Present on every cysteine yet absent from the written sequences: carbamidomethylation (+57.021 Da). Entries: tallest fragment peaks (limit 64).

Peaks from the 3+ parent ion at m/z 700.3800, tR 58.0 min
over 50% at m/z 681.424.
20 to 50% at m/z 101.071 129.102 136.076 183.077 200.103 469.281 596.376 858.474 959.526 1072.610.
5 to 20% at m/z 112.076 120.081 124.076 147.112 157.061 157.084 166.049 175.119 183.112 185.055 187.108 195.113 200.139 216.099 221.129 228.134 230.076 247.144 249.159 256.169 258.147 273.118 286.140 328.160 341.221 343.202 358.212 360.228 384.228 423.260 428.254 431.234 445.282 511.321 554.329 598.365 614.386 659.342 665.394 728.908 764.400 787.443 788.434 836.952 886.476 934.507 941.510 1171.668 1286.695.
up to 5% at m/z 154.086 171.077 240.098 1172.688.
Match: AQQVSQGLDVLTAKVENAAR as its M+1 isotope (0.80); AQQVSQ[Deamidated]GLDVLTAKVENAAR (0.10)
Either deamidation, or the instrument picked a heavier isotope.
Source protein: Vinculin (VCL, P18206) | Position in protein: 353-372 | Species: Homo sapiens | Measured neutral mass: 2098.118 Da (M+1 peak)
Peak labels under the best match: y1 175.119, y4 431.234, y6 659.342, y7 787.443, y8 858.474, y9 959.526, y10 1072.610, y11 1171.668, y12 1286.695, y14(2+) 728.908, b2 200.103, b3 328.160, y9-H2O 941.510, b2-NH3 183.077, internal SQG 273.118, internal GLD 286.140, Imm-Q 101.071

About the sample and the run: Taxonomy: Homo sapiens. The study maps proteome changes in primary human peripheral blood mononuclear cells after inflammatory stimulation and after additional dexamethasone treatment. This dataset holds the secreted proteins (culture supernatant) of stimulated, dexamethasone-treated cells from three donors, each measured twice. Sample conditions: material: PBMC culture supernatant; treatment: inflammatory stimulation plus dexamethasone; method: Q Exactive LC-MS/MS. Enzymatic digestion was performed using trypsin. Peptide fragmentation: HCD.